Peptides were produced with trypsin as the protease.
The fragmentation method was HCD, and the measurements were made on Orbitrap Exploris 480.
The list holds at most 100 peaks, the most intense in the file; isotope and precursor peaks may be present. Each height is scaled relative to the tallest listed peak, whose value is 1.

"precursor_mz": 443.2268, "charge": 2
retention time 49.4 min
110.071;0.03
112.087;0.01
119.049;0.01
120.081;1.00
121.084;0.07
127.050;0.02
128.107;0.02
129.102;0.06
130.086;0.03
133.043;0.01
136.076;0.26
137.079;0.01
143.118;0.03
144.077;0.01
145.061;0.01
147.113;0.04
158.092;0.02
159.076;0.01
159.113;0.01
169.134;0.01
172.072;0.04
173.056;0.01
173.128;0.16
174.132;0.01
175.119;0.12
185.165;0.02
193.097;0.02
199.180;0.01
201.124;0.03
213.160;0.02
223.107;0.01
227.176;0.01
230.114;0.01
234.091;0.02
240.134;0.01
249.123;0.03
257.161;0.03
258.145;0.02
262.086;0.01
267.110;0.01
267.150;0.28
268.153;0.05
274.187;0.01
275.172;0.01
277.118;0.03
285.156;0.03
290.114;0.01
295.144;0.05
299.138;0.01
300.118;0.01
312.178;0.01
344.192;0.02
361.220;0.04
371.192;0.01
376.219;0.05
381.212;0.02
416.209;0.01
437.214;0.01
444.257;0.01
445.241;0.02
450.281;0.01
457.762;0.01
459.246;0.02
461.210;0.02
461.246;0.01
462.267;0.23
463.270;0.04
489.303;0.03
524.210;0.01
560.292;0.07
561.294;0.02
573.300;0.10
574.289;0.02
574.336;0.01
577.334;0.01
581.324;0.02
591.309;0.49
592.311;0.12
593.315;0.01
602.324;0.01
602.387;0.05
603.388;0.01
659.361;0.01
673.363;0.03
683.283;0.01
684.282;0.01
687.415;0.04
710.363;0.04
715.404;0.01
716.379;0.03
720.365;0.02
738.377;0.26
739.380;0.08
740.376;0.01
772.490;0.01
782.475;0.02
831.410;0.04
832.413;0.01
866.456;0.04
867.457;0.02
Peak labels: 175.119 = y(1)+ +R; 274.187 = y(2)+ +V; 361.220 = y(3)+ +S; 462.267 = y(4)+ +T; 591.309 = y(5)+ +E; 738.377 = y(6)+ +F; 295.144 = b(2)+ +FF; 158.092 = y(1)-NH3+; 257.161 = y(2)-NH3+; 344.192 = y(3)-NH3+; 444.257 = y(4)-H2O+; 445.241 = y(4)-NH3+; 573.300 = y(5)-H2O+; 574.289 = y(5)-NH3+; 720.365 = y(6)-H2O+; 267.150 = a(2)+; 249.123 = internal-FE-CO; 277.118 = internal-FE; 112.087 = imm(R-NH3); 120.081 = imm(F); 121.084 = imm(F) 13C; 268.153 = a(2)+ 13C; 463.270 = y(4)+ 13C; 592.311 = y(5)+ 13C; 593.315 = y(5)+ 13C2; 739.380 = y(6)+ 13C
Suggested sequence: FFETSVR 99%
PTMs: none
Theoretical neutral mass: 884.4392 Da
Cleavages seen: 6 of 6
Residues whose order the peaks leave open: none
Likely also present: NGLLITQK, charge 2, m/z 443.77; its peaks: 147.113 = y(1)+; 172.072 = b(2)+; 275.172 = y(2)+; 285.156 = b(3)+; 376.219 = y(3)+; 489.303 = y(4)+; 602.387 = y(5)+; 772.490 = y(7)+